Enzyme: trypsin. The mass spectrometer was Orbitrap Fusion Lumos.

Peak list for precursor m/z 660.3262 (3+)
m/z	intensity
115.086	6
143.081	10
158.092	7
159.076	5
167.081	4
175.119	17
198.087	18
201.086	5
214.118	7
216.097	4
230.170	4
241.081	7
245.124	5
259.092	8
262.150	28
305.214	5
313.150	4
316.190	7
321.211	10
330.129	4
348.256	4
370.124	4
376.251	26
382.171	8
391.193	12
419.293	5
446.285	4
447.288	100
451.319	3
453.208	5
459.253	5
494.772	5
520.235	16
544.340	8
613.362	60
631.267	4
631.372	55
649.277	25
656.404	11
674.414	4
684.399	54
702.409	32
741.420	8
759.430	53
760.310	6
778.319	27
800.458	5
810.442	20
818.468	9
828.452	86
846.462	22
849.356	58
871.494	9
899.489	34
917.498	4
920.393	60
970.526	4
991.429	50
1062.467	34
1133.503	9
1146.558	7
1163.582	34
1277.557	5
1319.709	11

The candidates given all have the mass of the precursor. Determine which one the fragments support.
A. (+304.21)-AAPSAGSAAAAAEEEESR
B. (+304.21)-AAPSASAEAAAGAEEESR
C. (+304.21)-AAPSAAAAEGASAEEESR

Best fit: A

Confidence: 99%
Peak identities: 175.119 (y1 +R); 262.150 (y2 +S); 391.193 (y3 +E); 520.235 (y4 +E); 649.277 (y5 +E); 778.319 (y6 +E); 849.356 (y7 +A); 920.393 (y8 +A); 991.429 (y9 +A); 1062.467 (y10 +A); 1133.503 (y11 +A); 1277.557 (y13 +GS); 376.251 (b1 +(+304.21)-A); 447.288 (b2 +A); 544.340 (b3 +P); 631.372 (b4 +S); 702.409 (b5 +A); 759.430 (b6 +G); 846.462 (b7 +S); 917.498 (b8 +A); 158.092 (y1-NH3); 245.124 (y2-NH3); 631.267 (y5-H2O); 760.310 (y6-H2O); 613.362 (b4-H2O); 684.399 (b5-H2O); 741.420 (b6-H2O); 828.452 (b7-H2O); 899.489 (b8-H2O); 970.526 (b9-H2O); 348.256 (a1); 419.293 (a2); 674.414 (a5); 818.468 (a7); 115.086 (int(AA-CO)); 143.081 (int(AA)); 159.076 (int(SA)); 198.087 (int(SAG-H2O)); 201.086 (int(AE)); 214.118 (int(AAA)); 216.097 (int(SAG)); 241.081 (int(EE-H2O)); 259.092 (int(EE)); 313.150 (int(PSAG)); 330.129 (int(AEE)); 305.214 (cleaved tag)